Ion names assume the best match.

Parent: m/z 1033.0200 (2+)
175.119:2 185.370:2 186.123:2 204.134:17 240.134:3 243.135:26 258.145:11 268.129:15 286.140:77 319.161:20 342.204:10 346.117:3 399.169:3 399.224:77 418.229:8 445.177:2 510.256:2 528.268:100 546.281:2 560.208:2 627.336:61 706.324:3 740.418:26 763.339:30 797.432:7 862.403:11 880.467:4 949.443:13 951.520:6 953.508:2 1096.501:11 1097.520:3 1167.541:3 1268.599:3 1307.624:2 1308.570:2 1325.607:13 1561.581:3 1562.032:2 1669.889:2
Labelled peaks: 204.134 (y2 +GK), 319.161 (y3 +D), 418.229 (y4 +V), 546.281 (y5 +Q), 706.324 (y6 +C[+57.0215]), 763.339 (y7 +G), 862.403 (y8 +V), 949.443 (y9 +S), 1096.501 (y10 +F), 1167.541 (y11 +A), 1268.599 (y12 +T), 1325.607 (y13 +G), 286.140 (b3 +[+27.9949]-GTV), 399.224 (b4 +L), 528.268 (b5 +E), 627.336 (b6 +V), 740.418 (b7 +L), 797.432 (b8 +G), 186.123 (y2-H2O), 1307.624 (y13-H2O), 1308.570 (y13-NH3), 268.129 (b3-H2O), 510.256 (b5-H2O), 880.467 (b9-H2O), 951.520 (b10-H2O), 258.145 (a3), 243.135 (LE internal), 342.204 (VLE internal), 346.117 (GC[+57.0215]Q internal)
Match: [+27.9949]-GTVLEVLGTAFSVGC[+57.0215]QVDGK, fairly high
Modified residues: formylation on the N-terminus and carbamidomethylation on C15 | Chemical formula: C89H145N23O31S | Share of listed intensity explained: 95% | Bond coverage: 16 of 19 | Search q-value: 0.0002 | Taxon: Sordaria macrospora | Neutral mass: 2064.025 Da | Residues the ladder does not order: G1-V3, G19-K20

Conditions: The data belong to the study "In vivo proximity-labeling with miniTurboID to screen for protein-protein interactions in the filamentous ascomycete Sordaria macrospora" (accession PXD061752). Sample origin: Sordaria macrospora. Mycelium grown 3 days in BMM, biotin pulse; lysis, Strep-Tactin affinity capture of biotinylated proteins, SDS-PAGE, in-gel trypsin digestion, C18 StageTips; nanoLC C18 on Q Exactive HF, data-dependent top10 HCD; MaxQuant LFQ. The sample: material: mycelium, biotin affinity-enriched proteins; medium: Biomalt maize medium. Proteins were proteolysed with trypsin. Tandem mass spectra were obtained on Q Exactive HF. Where isotope peaks gave a fragment's charge, it was converted to its singly charged m/z.